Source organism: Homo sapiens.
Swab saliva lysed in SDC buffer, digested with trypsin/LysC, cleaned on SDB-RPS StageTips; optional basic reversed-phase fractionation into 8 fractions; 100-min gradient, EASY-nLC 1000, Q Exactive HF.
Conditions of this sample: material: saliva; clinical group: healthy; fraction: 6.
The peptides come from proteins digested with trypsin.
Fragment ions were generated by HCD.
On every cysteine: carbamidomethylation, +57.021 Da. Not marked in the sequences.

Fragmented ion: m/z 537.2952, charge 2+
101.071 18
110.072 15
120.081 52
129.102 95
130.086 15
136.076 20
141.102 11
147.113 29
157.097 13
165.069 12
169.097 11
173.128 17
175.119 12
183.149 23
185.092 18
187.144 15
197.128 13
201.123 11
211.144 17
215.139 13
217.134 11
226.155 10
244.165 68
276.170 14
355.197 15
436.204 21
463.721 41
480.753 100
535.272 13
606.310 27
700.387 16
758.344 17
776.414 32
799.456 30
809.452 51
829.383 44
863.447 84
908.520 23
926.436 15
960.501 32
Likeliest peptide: LPSGLAVSSDK (confidence 0.99)
Mods: none
Elemental formula: C46H80N12O17
Bonds covered: 8 of 10
Source protein: Acyl-coenzyme A thioesterase THEM5 (THEM5, Q8N1Q8)
Protein positions: 100-110
Taxon: Homo sapiens
Neutral mass: 1072.576 Da
Order taken from the database: S8-D10
Fragment matches: 129.102 is y1-H2O+ | 130.086 is y1-NH3+ | 147.113 is y1+ | 183.149 is a2+ | 211.144 is b2+ | 355.197 is b4+ | 436.204 is y4+ | 480.753 is y10++ | 535.272 is y5+ | 606.310 is y6+ | 776.414 is y8+ | 863.447 is y9+ | 960.501 is y10+